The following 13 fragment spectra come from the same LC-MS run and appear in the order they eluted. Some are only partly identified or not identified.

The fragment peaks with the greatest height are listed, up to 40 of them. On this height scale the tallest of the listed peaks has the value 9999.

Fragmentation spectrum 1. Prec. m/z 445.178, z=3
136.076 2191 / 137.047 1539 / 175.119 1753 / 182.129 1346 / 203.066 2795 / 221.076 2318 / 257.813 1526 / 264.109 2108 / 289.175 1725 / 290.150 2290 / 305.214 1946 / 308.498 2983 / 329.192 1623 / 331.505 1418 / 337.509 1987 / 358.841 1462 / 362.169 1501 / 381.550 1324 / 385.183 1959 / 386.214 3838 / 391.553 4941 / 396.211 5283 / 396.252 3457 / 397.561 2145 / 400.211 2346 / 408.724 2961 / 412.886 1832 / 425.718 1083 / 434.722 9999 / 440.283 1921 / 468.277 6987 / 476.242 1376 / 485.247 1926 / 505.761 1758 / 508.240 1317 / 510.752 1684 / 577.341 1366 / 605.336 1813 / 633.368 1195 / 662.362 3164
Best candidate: [TMTpro]-YHGHS[Phospho]M[Oxidation]SD
Reliability: 0.98
Cleavages seen: 5 of 7 | Residues whose order the peaks leave open: S5-M6, S7-D8
Fragment annotation: 136.076 immonium Y, 203.066 y2-H2O, 221.076 y2, 305.214 cleaved tag, 400.211 b4++, 434.722 b5-H3PO4++, 440.283 a1, 468.277 b1, 508.240 b6-H3PO4++, 577.341 a2, 605.336 b2, 662.362 b3

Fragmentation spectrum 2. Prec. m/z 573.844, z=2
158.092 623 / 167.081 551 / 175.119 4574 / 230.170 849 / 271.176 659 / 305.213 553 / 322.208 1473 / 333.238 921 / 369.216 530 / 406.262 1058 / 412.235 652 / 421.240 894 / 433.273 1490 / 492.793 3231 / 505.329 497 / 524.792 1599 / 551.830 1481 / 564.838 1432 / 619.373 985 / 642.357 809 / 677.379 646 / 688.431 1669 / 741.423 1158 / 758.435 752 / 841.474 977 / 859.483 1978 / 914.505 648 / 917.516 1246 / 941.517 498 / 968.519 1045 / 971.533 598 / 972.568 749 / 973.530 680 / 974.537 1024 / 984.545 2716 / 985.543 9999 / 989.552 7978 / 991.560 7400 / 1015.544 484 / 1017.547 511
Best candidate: [TMTpro]-TVSPS[Dehydrated]TIR
Reliability: 0.40
Other possibilities: [TMTpro]-TVS[Dehydrated]PSTIR, probability 0.40; [TMTpro]-TVSPST[Dehydrated]IR, probability 0.10
Localization is not certain.
Fragment annotation for the leading candidate: 158.092 y1-NH3, 175.119 y1, 271.176 y2-NH3, 305.213 cleaved tag, 406.262 b1, 505.329 b2, 564.838 parent-H2O++, 642.357 y6, 741.423 y7, 758.435 b5, 841.474 b6-H2O, 859.483 b6, 972.568 b7

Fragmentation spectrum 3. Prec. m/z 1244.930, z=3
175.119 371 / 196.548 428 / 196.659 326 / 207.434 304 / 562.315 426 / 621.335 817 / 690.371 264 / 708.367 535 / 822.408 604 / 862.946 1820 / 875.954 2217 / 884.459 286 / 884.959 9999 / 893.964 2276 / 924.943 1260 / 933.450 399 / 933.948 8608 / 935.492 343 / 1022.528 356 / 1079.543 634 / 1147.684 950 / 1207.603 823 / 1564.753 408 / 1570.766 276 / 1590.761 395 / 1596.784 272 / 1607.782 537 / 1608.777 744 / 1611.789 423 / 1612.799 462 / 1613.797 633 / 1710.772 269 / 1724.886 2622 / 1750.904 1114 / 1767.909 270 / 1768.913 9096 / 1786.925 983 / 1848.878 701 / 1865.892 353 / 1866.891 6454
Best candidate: none found

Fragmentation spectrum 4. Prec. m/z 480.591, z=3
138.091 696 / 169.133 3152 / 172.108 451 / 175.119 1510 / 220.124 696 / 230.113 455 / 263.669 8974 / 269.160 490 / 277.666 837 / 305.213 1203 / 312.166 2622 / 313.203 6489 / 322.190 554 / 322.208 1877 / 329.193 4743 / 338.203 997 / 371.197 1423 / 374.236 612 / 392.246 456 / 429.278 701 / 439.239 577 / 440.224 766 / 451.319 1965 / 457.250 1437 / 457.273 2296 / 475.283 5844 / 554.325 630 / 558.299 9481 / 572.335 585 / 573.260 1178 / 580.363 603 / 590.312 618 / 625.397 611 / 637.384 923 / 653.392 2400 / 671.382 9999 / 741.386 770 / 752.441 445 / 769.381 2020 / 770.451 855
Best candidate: [TMTpro]-ST[Phospho]PVLTQPGR
Reliability: 0.95
Cleavages seen: 8 of 9 | Residues whose order the peaks leave open: P8-G9
Fragment annotation: 175.119 y1, 230.113 int(TQ), 305.213 cleaved tag, 312.166 y3-NH3, 329.193 y3, 392.246 b1, 439.239 y4-H2O, 440.224 y4-NH3, 457.250 y4, 475.283 b2-H3PO4, 558.299 y5, 572.335 b3-H3PO4, 573.260 b2, 671.382 y6, 741.386 a4, 752.441 y7-H2O, 769.381 b4, 770.451 y7

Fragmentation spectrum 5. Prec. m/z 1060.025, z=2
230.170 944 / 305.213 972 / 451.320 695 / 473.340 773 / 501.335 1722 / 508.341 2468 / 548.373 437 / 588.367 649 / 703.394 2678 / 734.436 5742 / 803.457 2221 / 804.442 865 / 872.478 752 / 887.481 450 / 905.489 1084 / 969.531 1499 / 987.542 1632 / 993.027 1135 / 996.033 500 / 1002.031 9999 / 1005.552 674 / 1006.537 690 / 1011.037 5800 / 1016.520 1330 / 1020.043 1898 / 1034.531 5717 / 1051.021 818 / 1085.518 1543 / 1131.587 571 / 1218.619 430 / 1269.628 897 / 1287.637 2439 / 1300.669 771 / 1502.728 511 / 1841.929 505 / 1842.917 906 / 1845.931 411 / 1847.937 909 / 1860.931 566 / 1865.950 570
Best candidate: [TMTpro]-PVSDTTEPSS[Phospho]PEGK[TMTpro]
Reliability: 0.99
Cleavages seen: 11 of 13 | Residues whose order the peaks leave open: P1-V2, P11-E12
Fragment annotation: 305.213 cleaved tag, 451.320 y1, 473.340 a2, 501.335 b2, 508.341 y2, 588.367 b3, 703.394 b4, 734.436 y4, 803.457 y5-H3PO4, 804.442 b5, 887.481 b6-H2O, 905.489 b6, 987.542 y7-H3PO4, 1006.537 a7, 1011.037 parent-H3PO4++, 1016.520 b7-H2O, 1034.531 b7, 1051.021 parent-H2O++, 1085.518 y7, 1131.587 b8, 1218.619 b9, 1287.637 b10-H3PO4

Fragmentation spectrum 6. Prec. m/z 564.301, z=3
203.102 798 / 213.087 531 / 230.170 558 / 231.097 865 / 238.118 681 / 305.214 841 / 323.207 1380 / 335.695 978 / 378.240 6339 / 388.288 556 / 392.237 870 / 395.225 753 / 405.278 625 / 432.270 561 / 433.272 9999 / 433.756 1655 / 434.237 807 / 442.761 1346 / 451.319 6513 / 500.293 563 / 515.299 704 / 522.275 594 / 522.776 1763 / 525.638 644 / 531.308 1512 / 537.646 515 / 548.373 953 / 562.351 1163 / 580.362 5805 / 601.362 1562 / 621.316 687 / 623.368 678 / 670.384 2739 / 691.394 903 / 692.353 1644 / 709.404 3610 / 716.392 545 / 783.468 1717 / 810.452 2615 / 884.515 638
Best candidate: [TMTpro]-QPAS[Phospho]LTEEK[TMTpro]
Reliability: 0.99
Cleavages seen: 6 of 8 | Residues whose order the peaks leave open: P2-A3, S4-L5
Fragment annotation: 203.102 int(TE-CO), 213.087 int(TE-H2O), 231.097 int(TE), 305.214 cleaved tag, 405.278 a1, 433.272 b1, 451.319 y1, 562.351 y2-H2O, 580.362 y2, 601.362 b3, 670.384 b4-H3PO4, 691.394 y3-H2O, 709.404 y3, 783.468 b5-H3PO4, 810.452 y4, 884.515 b6-H3PO4

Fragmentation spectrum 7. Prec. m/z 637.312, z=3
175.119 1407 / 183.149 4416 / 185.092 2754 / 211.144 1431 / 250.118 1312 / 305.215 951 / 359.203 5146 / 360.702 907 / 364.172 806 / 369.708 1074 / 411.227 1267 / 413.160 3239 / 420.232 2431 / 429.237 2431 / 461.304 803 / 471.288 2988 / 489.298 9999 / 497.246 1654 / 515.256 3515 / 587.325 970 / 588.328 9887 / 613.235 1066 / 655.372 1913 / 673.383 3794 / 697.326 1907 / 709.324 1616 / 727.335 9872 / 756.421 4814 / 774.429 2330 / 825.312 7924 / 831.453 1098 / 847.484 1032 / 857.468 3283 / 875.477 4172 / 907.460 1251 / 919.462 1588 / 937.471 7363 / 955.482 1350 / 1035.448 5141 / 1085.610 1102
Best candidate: [TMTpro]-PSPSTTPLPDSS[Phospho]PSR
Reliability: 0.85
Other possibilities: [TMTpro]-PSPSTTPLPDS[Phospho]SPSR, probability 0.10
Localization is not certain.
Cleavages seen: 8 of 14 | Residues whose order the peaks leave open: P1-S2, P3-S4, P7-L8, P9-D10, S11-S12, P13-S14
Fragment annotation for the leading candidate: 175.119 y1, 183.149 int(PL-CO), 185.092 int(SP), 211.144 int(PL), 305.215 cleaved tag, 359.203 y3, 364.172 y7-H3PO4++, 413.160 y7++, 461.304 a2, 471.288 b2-H2O, 489.298 b2, 515.256 y5-H3PO4, 613.235 y5, 655.372 b4-H2O, 673.383 b4, 727.335 y7-H3PO4, 756.421 b5-H2O, 774.429 b5, 825.312 y7, 847.484 a6, 857.468 b6-H2O, 875.477 b6, 937.471 y9-H3PO4, 1035.448 y9, 1085.610 b8

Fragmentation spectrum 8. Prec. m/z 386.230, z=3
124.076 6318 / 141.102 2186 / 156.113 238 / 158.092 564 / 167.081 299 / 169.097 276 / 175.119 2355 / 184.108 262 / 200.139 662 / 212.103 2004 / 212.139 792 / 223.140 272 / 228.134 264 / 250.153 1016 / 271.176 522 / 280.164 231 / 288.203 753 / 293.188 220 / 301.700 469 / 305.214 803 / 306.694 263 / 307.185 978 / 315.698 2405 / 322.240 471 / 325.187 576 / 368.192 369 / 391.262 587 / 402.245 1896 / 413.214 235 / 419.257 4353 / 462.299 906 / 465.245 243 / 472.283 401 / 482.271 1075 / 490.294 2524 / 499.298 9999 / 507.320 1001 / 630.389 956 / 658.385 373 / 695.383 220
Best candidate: [TMTpro]-NAS[Dehydrated]VPNLR
Reliability: 0.90
Cleavages seen: 6 of 7 | Residues whose order the peaks leave open: S3-V4
Fragment annotation: 141.102 int(S[Dehydrated]V-CO), 158.092 y1-NH3, 169.097 int(S[Dehydrated]V), 175.119 y1, 184.108 int(PN-CO), 200.139 int(NL-CO), 212.103 int(PN), 228.134 int(NL), 250.153 y4++, 271.176 y2-NH3, 288.203 y2, 305.214 cleaved tag, 325.187 int(PNL), 391.262 a1, 402.245 y3, 419.257 b1, 462.299 a2, 472.283 b2-H2O, 482.271 y4-NH3, 490.294 b2, 499.298 y4, 630.389 a4, 658.385 b4

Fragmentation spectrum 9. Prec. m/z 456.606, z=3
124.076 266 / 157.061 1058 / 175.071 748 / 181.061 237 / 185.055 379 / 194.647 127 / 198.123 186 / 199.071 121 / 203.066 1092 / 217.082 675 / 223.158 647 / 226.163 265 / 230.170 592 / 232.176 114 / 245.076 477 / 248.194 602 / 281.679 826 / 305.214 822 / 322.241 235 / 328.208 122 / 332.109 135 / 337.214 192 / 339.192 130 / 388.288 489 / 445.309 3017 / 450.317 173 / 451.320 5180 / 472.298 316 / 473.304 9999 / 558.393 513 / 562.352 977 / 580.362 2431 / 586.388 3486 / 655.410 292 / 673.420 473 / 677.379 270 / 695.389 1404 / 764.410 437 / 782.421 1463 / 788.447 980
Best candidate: [TMTpro]-S[Dehydrated]VISDEK[TMTpro]
Reliability: 0.90
Cleavages seen: 5 of 6 | Residues whose order the peaks leave open: S1-V2
Fragment annotation: 175.071 int(SD-CO), 185.055 int(SD-H2O), 203.066 int(SD), 217.082 int(DE-CO), 226.163 y1++, 245.076 int(DE), 281.679 y2-H2O++, 305.214 cleaved tag, 332.109 int(SDE), 339.192 y3-H2O++, 445.309 a2, 451.320 y1, 473.304 b2, 558.393 a3, 562.352 y2-H2O, 580.362 y2, 586.388 b3, 655.410 b4-H2O, 673.420 b4, 677.379 y3-H2O, 695.389 y3, 764.410 y4-H2O, 782.421 y4, 788.447 b5

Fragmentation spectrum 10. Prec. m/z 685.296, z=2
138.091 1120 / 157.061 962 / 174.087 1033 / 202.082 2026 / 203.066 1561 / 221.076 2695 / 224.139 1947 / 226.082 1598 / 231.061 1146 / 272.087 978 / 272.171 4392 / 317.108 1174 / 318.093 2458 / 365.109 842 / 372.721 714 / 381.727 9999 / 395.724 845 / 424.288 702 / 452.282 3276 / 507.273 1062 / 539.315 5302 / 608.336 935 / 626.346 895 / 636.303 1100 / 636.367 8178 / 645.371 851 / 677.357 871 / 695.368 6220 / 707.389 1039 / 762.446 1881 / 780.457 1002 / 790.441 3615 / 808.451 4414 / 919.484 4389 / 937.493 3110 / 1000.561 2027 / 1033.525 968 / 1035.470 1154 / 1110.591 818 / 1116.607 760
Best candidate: [TMTpro]-FSSS[Phospho]IENSD
Reliability: 0.98
Cleavages seen: 5 of 8 | Residues whose order the peaks leave open: S4-E6, S8-D9
Fragment annotation: 203.066 y2-H2O, 221.076 y2, 317.108 y3-H2O, 318.093 y3-NH3, 424.288 a1, 452.282 b1, 539.315 b2, 608.336 b3-H2O, 626.346 b3, 636.303 parent-H3PO4++, 695.368 b4-H3PO4, 808.451 b5-H3PO4, 937.493 b6-H3PO4, 1035.470 b6

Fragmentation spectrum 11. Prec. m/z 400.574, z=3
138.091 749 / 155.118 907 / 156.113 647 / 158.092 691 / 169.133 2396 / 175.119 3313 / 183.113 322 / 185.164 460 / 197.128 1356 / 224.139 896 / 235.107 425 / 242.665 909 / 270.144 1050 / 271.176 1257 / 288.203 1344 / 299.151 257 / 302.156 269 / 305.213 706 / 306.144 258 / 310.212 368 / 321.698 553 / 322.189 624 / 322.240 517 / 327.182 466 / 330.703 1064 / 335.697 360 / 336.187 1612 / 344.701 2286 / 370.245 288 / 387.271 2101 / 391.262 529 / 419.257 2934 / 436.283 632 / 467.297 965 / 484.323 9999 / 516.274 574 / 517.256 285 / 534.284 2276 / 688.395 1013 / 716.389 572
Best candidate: [TMTpro]-NDS[Dehydrated]LPVLR
Reliability: 0.90
Cleavages seen: 6 of 7 | Residues whose order the peaks leave open: S3-L4
Fragment annotation: 155.118 int(S[Dehydrated]L-CO), 158.092 y1-NH3, 169.133 int(PV-CO), 175.119 y1, 183.113 int(S[Dehydrated]L), 197.128 int(PV), 242.665 y4++, 271.176 y2-NH3, 288.203 y2, 305.213 cleaved tag, 310.212 int(LPV), 370.245 y3-NH3, 387.271 y3, 391.262 a1, 419.257 b1, 467.297 y4-NH3, 484.323 y4, 516.274 b2-H2O, 517.256 b2-NH3, 534.284 b2, 688.395 a4, 716.389 b4

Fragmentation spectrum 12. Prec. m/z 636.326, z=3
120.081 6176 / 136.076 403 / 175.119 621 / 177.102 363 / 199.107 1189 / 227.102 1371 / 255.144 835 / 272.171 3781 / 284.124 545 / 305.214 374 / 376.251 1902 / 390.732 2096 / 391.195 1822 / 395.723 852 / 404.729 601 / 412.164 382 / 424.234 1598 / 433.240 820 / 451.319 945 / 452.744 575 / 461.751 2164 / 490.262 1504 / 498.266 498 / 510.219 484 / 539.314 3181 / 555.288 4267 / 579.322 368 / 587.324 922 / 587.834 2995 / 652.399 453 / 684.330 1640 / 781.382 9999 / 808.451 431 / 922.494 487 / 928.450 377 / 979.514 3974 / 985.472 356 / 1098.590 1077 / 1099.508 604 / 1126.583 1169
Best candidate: [TMTpro]-AYLS[Dehydrated]SGGGFPEGPEPR
Reliability: 0.45
Other possibilities: [TMTpro]-AYLSS[Dehydrated]GGGFPEGPEPR, probability 0.45
Localization is not certain.
Fragment annotation for the leading candidate: 120.081 immonium F, 136.076 immonium Y, 175.119 y1, 199.107 int(PE-CO), 227.102 int(PE), 255.144 y2-NH3, 272.171 y2, 284.124 int(PEG), 305.214 cleaved tag, 376.251 b1, 391.195 y7++, 498.266 y4, 510.219 int(PEGPE), 539.314 b2, 555.288 y5, 652.399 b3, 684.330 y6, 781.382 y7, 808.451 b5, 922.494 b7, 928.450 y8, 979.514 b8, 985.472 y9, 1098.590 a9, 1099.508 y11, 1126.583 b9

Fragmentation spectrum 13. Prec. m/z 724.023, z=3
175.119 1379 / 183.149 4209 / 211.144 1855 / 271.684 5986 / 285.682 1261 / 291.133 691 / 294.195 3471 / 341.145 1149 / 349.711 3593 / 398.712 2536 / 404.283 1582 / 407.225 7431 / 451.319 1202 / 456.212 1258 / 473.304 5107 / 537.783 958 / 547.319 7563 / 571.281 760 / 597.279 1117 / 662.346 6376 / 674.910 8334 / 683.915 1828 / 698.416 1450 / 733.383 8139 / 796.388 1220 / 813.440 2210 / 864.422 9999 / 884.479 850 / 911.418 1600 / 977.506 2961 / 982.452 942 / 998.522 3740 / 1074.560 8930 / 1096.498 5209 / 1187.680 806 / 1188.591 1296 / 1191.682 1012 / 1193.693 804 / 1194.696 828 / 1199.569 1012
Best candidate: [TMTpro]-VS[Phospho]PQDANPLMAN[Deamidated]GTLTR
Reliability: 0.90
Cleavages seen: 12 of 16 | Residues whose order the peaks leave open: P3-Q4, G13-T16
Fragment annotation: 175.119 y1, 183.149 int(PL-CO), 211.144 int(PL), 341.145 int(PQD), 404.283 b1, 473.304 b2-H3PO4, 537.783 y10++, 547.319 y5, 571.281 b2, 662.346 y6, 698.416 b4-H3PO4, 733.383 y7, 796.388 b4, 813.440 b5-H3PO4, 864.422 y8, 884.479 b6-H3PO4, 911.418 b5, 977.506 y9, 982.452 b6, 998.522 b7-H3PO4, 1074.560 y10, 1096.498 b7

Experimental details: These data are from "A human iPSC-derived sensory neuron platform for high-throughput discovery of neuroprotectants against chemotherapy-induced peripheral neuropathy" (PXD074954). Taxonomy: Homo sapiens. SDS lysis, reduction/alkylation, methanol/chloroform precipitation, Lys-C/trypsin digestion, Fe-NTA phosphopeptide enrichment, TMTpro 18plex labelling, high-pH reversed-phase fractionation into 24 fractions, LC-MS/MS on Orbitrap Ascend. Experimental condition: run type: fraction series; extract: Fe-NTA phosphopeptide enrichment; fraction: 23. Enzyme: trypsin. Precursors were fragmented using HCD; instrument: Orbitrap Ascend.